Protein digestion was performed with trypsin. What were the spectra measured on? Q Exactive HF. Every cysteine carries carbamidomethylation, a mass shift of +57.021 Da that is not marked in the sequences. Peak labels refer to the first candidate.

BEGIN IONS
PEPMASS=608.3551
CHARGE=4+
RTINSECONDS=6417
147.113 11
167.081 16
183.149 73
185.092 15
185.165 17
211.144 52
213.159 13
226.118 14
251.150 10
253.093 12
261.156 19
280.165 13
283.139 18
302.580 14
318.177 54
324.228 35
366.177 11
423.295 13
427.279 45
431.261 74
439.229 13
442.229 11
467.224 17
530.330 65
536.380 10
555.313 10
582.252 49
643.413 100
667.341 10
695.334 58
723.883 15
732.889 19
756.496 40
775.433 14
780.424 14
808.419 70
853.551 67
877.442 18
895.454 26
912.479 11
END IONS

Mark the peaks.
147.113: y1
261.156: y2
318.177: y3
431.261: y4
530.330: y5
643.413: y6
756.496: y7
853.551: y8
427.279: y8^2
467.224: b4
582.252: b5
695.334: b6
808.419: b7
895.454: b8
732.889: b14^2
877.442: b8-18
439.229: b8-18^2
723.883: b14-18^2
780.424: b15-18^2
667.341: a6
167.081: int. PS-18
183.149: int. IP-28
185.092: int. PS
185.165: int. LV-28
211.144: int. IP
213.159: int. LV
251.150: int. LH
253.093: int. HD
324.228: int. IPL
366.177: int. LHD
423.295: int. PLLV
442.229: int. PSLSG
536.380: int. PLLVL
555.313: int. PSLSGI

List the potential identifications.
SELHDLLSKPSLSGIPLLVLGNK (99%)